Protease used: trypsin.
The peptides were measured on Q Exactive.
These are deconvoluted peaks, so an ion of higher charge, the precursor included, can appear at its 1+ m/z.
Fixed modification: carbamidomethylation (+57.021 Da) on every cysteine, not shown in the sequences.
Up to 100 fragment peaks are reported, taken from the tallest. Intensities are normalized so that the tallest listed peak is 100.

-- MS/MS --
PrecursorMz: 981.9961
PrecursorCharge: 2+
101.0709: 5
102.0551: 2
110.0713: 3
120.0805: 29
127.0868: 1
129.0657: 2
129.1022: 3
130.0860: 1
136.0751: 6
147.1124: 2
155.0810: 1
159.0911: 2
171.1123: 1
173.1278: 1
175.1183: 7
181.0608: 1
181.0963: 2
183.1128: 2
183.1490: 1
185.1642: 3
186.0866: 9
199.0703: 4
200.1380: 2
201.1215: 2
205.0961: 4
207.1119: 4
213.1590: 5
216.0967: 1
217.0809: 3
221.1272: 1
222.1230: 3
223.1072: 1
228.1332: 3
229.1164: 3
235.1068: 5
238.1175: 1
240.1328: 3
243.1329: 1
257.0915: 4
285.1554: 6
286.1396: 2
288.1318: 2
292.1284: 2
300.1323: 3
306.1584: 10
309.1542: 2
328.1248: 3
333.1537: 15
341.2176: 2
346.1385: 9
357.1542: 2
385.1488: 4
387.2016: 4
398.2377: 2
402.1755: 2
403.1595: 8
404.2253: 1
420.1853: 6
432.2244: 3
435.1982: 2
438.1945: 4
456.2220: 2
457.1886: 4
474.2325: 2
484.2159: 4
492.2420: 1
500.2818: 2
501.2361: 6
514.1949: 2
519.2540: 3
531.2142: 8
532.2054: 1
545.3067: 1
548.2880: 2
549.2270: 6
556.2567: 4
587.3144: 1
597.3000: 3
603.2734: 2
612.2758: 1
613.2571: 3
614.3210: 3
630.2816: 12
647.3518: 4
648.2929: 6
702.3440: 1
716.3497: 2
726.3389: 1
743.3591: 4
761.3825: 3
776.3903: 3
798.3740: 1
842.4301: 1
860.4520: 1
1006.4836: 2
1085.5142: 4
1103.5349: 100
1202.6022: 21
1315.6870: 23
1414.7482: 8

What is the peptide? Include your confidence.
ESFGQVLVPTEEVIEMR (99%)

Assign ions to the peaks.
y1	175.1183
y2	306.1584
y3	435.1982
y4	548.2880
y5	647.3518
y6	776.3903
y8	1006.4836
y9	1103.5349
y10	1202.6022
y11	1315.6870
y12	1414.7482
b2	217.0809
b5	549.2270
b6	648.2929
b7	761.3825
b8	860.4520
b2-H2O	199.0703
b3-H2O	346.1385
b4-H2O	403.1595
b5-H2O	531.2142
b5-NH3	532.2054
b6-H2O	630.2816
b8-H2O	842.4301
a1	102.0551
int. VL-CO	185.1642
int. GQ	186.0866
int. QV-CO	200.1380
int. EV-CO	201.1215
int. FG	205.0961
int. SF-CO	207.1119
int. VL	213.1590
int. QV	228.1332
int. EV	229.1164
int. SF	235.1068
int. IE	243.1329
int. GQV	285.1554
int. SFG	292.1284
int. FGQ	333.1537
int. QVL	341.2176
int. GQVL	398.2377
int. SFGQ	420.1853
int. FGQV	432.2244
int. PTEE	457.1886
int. PTEEV	556.2567
imm(Q)	101.0709
imm(F)	120.0805

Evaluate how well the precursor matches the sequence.
Calculated m/z 981.9957 implies an error of +0.4 ppm.

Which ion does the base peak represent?
Peak m/z 1103.5349 -> y9: the last 9 residues (PTEEVIEMR), charge 1+.

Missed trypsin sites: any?
Missed cleavages: none.